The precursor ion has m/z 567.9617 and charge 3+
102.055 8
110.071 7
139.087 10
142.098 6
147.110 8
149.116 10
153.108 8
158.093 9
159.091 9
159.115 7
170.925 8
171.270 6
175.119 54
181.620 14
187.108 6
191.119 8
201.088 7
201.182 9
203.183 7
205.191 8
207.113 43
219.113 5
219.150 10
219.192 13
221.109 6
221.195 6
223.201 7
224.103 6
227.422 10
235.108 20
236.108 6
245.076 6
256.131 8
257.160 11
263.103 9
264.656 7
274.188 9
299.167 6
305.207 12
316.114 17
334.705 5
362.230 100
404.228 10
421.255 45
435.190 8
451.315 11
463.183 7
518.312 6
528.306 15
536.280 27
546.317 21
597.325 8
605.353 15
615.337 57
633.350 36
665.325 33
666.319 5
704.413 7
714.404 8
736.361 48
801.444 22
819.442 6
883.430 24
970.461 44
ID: [+304.2054]-GPSSVSFAEDFVR (99%)
Formula: C69[13C]7H116N19[15N]O24; Calculated mass: 1700.8677 Da; Intensity explained: 74%; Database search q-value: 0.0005; Taxon: Capra hircus; Measured neutral mass: 1700.863 Da; Cleavage: one end was not made by the enzyme
Fragment assignments:
E immonium	102.055
y1-NH3	158.093
y1	175.119
SV internal	187.108
FA-CO internal	191.119
AE internal	201.088
SF-CO internal	207.113
FA internal	219.113
SF internal	235.108
ED internal	245.076
y2-NH3	257.160
DF internal	263.103
y2	274.188
AED internal	316.114
b1	362.230
y3-NH3	404.228
y3	421.255
FAED internal	463.183
b3-H2O	528.306
y4	536.280
b3	546.317
a4	605.353
b4-H2O	615.337
b4	633.350
y5	665.325
b5-H2O	714.404
y6	736.361
b6-H2O	801.444
b6	819.442
y7	883.430
y8	970.461

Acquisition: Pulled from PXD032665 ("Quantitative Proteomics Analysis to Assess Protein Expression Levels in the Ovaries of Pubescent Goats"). The sample analysed here came from Capra hircus. Sample details: strain: Anhui white goat; material: ovary; itraq mix: prepubertal and pubertal ovaries. Peptides were produced with trypsin as the protease. The instrument was Q Exactive HF.